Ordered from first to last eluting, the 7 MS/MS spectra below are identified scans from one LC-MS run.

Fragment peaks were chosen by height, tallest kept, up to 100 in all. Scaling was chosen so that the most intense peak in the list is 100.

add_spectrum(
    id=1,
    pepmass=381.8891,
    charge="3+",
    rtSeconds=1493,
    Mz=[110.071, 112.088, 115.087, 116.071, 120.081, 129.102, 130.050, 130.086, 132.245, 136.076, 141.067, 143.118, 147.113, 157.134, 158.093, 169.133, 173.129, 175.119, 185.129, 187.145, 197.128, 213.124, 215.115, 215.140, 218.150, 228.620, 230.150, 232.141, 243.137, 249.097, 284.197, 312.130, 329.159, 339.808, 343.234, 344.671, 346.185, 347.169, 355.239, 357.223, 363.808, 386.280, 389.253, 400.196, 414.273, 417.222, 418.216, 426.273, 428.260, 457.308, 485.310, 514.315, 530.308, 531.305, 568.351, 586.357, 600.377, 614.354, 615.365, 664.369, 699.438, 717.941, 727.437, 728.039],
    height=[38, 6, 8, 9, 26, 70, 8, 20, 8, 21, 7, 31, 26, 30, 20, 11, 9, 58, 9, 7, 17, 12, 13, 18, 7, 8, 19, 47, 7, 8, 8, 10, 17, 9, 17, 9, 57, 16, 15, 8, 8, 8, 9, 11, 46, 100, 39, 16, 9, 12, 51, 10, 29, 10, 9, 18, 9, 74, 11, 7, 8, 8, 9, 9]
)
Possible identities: {"TKLAAELANGR": 0.99}
PTMs: none
Calculated monoisotopic mass: 1142.6408 Da
Error: +4.1 ppm
Cleavages seen: 9 of 10
Residues whose order the peaks leave open: T1-K2
Labelled peaks: 175.119 y1; 232.141 y2; 346.185 y3; 417.222 y4; 530.308 y5; 230.150 b2; 343.234 b3; 414.273 b4; 485.310 b5; 614.354 b6; 727.437 b7; 158.093 y1-17; 215.115 y2-17; 329.159 y3-17; 400.196 y4-17; 213.124 b2-17; 386.280 a4; 586.357 a6; 699.438 a7; 157.134 int LA-28; 185.129 int LA; 215.140 int EL-28; 243.137 int EL; 112.088 imm(R-17)

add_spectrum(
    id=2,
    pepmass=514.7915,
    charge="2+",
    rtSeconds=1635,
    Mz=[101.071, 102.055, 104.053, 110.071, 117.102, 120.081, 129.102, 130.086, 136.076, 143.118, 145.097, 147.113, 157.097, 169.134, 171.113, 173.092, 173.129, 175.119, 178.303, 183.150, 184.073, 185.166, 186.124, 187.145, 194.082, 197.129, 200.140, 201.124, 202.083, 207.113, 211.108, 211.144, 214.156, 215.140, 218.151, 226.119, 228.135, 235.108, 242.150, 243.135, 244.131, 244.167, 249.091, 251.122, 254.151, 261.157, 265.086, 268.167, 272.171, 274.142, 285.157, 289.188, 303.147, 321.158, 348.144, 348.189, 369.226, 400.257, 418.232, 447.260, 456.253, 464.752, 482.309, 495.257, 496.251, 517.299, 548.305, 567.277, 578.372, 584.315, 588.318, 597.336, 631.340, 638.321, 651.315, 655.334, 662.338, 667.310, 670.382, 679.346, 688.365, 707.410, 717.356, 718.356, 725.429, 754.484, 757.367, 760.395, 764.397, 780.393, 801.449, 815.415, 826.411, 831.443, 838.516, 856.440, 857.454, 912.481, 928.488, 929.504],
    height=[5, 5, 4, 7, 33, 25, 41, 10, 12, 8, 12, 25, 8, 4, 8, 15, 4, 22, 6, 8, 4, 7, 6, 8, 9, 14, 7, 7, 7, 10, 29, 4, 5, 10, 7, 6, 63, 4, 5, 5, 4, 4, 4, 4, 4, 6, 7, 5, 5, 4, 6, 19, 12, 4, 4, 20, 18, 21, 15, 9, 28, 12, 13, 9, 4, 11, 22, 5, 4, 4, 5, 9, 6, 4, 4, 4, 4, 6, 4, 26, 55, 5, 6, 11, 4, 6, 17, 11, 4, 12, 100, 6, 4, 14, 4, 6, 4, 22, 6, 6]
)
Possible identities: {"VQLGNVEAAK": 0.99}
PTMs: none
Calculated monoisotopic mass: 1027.5662 Da
Error: +2.2 ppm
Cleavages seen: 9 of 9
Residues whose order the peaks leave open: none
Labelled peaks: 147.113 y1; 218.151 y2; 289.188 y3; 418.232 y4; 517.299 y5; 631.340 y6; 688.365 y7; 801.449 y8; 929.504 y9; 228.135 b2; 129.102 y1-18; 130.086 y1-17; 201.124 y2-17; 912.481 y9-17; 456.253 y9-18(2+); 211.108 b2-17; 495.257 b5-17; 200.140 a2; 285.157 int LGN; 101.071 imm(Q); 102.055 imm(E)

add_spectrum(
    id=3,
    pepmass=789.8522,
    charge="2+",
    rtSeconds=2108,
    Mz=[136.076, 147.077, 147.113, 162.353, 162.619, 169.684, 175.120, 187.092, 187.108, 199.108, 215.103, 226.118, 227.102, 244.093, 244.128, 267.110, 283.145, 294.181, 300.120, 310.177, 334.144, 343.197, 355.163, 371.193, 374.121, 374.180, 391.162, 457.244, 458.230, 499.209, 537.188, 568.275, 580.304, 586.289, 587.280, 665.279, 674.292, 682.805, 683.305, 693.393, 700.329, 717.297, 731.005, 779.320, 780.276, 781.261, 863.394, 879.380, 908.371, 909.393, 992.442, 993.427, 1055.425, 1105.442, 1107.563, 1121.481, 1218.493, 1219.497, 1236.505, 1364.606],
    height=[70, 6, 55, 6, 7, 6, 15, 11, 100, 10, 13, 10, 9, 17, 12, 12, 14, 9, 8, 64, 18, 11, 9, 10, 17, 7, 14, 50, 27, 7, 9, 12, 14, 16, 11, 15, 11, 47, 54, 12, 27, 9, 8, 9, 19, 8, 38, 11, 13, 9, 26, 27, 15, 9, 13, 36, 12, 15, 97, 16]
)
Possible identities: {"DVKDEEYNEFYK": 0.99}
PTMs: none
Calculated monoisotopic mass: 1577.6886 Da
Error: +0.8 ppm
Cleavages seen: 10 of 11
Residues whose order the peaks leave open: D1-V2
Labelled peaks: 147.113 y1; 310.177 y2; 457.244 y3; 586.289 y4; 700.329 y5; 863.394 y6; 992.442 y7; 1121.481 y8; 1236.505 y9; 1364.606 y10; 682.805 y10(2+); 215.103 b2; 343.197 b3; 458.230 b4; 879.380 b7; 993.427 b8; 568.275 y4-18; 683.305 y5-17; 1218.493 y9-18; 674.292 y10-17(2+); 1105.442 b9-17; 187.108 a2; 244.093 int NE; 244.128 int KD; 374.121 int DEE; 391.162 int NEF; 136.076 imm(Y); 1219.497 y9-18+i

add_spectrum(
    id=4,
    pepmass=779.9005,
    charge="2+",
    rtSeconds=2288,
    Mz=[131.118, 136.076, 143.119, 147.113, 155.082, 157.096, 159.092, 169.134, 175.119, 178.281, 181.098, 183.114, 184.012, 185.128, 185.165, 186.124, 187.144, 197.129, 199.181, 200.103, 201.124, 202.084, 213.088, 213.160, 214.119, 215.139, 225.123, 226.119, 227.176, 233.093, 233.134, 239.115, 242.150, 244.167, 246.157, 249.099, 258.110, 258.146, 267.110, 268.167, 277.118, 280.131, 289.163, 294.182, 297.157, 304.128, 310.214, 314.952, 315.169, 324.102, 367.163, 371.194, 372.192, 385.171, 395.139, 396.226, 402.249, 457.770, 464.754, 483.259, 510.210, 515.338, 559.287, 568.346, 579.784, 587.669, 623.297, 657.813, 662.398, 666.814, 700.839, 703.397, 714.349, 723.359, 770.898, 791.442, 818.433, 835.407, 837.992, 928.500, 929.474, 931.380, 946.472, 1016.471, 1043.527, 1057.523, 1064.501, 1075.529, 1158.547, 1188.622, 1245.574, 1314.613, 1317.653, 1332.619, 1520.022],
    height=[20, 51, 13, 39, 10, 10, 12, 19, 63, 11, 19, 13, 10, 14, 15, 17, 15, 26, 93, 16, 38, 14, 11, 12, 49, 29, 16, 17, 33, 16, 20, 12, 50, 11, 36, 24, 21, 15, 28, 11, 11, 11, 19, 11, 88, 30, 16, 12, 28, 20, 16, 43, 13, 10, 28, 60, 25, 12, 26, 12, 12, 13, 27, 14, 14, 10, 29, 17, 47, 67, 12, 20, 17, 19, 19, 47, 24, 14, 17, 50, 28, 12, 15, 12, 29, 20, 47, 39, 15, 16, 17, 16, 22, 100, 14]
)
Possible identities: {"LISSDDHEFIINR": 0.99}
PTMs: none
Calculated monoisotopic mass: 1557.7787 Da
Error: +5.0 ppm
Cleavages seen: 11 of 12
Residues whose order the peaks leave open: F9-I10
Labelled peaks: 175.119 y1; 289.163 y2; 402.249 y3; 662.398 y5; 791.442 y6; 396.226 y6(2+); 928.500 y7; 464.754 y7(2+); 1043.527 y8; 1158.547 y9; 579.784 y9(2+); 623.297 y10(2+); 1332.619 y11; 666.814 y11(2+); 723.359 y12(2+); 227.176 b2; 1314.613 y11-18; 657.813 y11-18(2+); 714.349 y12-18(2+); 199.181 a2; 770.898 prec-18(2+)

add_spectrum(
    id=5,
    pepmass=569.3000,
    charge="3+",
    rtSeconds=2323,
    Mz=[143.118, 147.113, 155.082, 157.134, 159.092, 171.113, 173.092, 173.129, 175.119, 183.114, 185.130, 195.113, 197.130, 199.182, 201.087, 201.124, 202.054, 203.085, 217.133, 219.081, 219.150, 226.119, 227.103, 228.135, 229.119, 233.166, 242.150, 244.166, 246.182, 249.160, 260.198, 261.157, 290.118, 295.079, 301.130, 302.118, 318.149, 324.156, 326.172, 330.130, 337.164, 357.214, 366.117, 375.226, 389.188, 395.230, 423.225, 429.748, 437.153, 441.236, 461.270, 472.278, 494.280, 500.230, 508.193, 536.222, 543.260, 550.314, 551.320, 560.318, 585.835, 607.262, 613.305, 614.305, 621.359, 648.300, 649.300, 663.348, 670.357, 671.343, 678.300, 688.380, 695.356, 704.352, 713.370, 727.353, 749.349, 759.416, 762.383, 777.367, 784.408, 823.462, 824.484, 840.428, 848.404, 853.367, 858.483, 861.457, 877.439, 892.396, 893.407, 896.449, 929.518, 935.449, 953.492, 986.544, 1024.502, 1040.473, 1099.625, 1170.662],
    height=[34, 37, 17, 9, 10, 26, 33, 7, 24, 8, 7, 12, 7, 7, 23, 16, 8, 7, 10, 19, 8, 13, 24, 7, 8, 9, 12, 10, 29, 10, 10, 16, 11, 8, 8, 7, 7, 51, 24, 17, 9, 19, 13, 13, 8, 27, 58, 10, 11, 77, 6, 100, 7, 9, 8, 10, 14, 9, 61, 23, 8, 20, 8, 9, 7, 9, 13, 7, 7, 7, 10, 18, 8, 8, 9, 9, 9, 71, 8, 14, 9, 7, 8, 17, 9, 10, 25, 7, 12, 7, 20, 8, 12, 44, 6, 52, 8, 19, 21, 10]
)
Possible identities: {"VAM[Oxidation]M[Oxidation]AALGGVVQHYVK": 0.99}
PTMs: oxidation on M3 and oxidation on M4
Calculated monoisotopic mass: 1704.8691 Da
Error: +5.3 ppm
Cleavages seen: 9 of 15
Residues whose order the peaks leave open: V1-A2, G9-Y14
Labelled peaks: 147.113 y1; 246.182 y2; 929.518 y8; 986.544 y9; 1099.625 y10; 550.314 y10(2+); 1170.662 y11; 585.835 y11(2+); 621.359 y12(2+); 171.113 b2; 318.149 b3; 536.222 b5; 607.262 b6; 777.367 b8; 543.260 b6-64; 713.370 b8-64; 143.118 a2

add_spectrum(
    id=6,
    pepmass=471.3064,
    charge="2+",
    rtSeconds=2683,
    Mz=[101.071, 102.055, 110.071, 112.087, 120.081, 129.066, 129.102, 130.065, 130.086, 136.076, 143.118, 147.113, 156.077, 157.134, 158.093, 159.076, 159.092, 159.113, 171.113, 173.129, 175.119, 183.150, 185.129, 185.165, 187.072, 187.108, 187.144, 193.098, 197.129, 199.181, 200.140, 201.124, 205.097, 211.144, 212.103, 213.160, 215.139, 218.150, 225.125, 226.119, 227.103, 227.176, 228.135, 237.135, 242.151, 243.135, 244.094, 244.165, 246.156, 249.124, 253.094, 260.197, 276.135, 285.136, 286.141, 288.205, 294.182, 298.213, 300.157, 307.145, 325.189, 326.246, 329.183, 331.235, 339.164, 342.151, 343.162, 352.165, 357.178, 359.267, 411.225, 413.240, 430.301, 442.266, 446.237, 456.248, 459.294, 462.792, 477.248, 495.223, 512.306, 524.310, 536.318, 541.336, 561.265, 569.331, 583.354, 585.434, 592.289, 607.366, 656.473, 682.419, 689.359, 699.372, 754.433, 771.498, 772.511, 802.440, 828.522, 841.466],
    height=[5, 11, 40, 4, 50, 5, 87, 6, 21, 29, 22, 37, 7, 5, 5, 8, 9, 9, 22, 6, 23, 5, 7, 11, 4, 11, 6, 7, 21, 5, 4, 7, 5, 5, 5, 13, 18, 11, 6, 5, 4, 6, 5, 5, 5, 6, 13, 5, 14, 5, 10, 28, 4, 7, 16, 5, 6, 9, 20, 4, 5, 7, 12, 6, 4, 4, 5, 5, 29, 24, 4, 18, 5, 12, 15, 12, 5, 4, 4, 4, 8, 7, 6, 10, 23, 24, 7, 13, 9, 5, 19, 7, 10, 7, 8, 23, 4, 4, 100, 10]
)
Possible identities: {"IGDILAVLK": 0.99}
PTMs: none
Calculated monoisotopic mass: 940.5957 Da
Error: +2.7 ppm
Cleavages seen: 7 of 8
Residues whose order the peaks leave open: none
Labelled peaks: 147.113 y1; 260.197 y2; 359.267 y3; 430.301 y4; 656.473 y6; 771.498 y7; 828.522 y8; 171.113 b2; 286.141 b3; 512.306 b5; 583.354 b6; 682.419 b7; 129.102 y1-18; 130.086 y1-17; 143.118 a2; 462.792 prec-17(2+); 298.213 int ILA; 413.240 int DILA

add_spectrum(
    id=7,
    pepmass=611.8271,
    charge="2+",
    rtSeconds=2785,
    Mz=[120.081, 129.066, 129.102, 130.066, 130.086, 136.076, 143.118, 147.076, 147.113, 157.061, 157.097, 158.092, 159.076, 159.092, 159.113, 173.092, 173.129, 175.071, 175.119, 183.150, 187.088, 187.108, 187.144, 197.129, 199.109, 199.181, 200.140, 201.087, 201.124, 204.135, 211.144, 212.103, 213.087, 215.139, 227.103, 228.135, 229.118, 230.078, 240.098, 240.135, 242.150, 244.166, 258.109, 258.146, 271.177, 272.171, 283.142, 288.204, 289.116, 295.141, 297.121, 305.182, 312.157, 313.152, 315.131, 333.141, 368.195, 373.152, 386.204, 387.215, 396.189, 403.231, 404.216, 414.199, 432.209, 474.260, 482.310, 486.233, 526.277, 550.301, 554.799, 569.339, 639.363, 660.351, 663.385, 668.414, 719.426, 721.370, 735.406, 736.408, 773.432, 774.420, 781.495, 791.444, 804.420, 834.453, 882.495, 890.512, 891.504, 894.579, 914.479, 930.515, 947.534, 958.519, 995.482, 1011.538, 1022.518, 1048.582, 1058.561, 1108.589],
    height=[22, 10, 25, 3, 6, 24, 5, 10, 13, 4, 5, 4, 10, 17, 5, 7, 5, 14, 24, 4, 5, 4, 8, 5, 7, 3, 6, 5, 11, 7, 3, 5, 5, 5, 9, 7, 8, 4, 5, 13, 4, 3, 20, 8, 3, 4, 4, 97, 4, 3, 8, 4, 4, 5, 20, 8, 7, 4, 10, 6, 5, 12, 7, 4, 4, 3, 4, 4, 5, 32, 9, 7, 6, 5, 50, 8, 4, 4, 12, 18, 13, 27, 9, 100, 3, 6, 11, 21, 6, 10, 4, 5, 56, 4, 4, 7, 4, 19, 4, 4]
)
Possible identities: {"SSSGLQLFDIR": 0.98}
PTMs: none
Calculated monoisotopic mass: 1221.6354 Da
Error: +3.5 ppm
Cleavages seen: 7 of 10
Residues whose order the peaks leave open: S3-L5
Labelled peaks: 175.119 y1; 288.204 y2; 403.231 y3; 550.301 y4; 663.385 y5; 791.444 y6; 1048.582 y9; 175.071 b2; 432.209 b5; 158.092 y1-17; 271.177 y2-17; 386.204 y3-17; 773.432 y6-18; 774.420 y6-17; 157.061 b2-18; 414.199 b5-18; 147.076 a2; 404.216 a5; 201.124 int DI-28; 229.118 int DI; 240.135 int SGL-18; 242.150 int LQ; 258.146 int SGL; 120.081 imm(F)

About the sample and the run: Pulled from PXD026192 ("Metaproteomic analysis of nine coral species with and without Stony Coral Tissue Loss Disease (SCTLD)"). Sample conditions: organism: Pseudodiploria strigosa; material: coral nubbin (tissue with skeleton). Digestion enzyme: trypsin. The measurements were made on Orbitrap Fusion Lumos.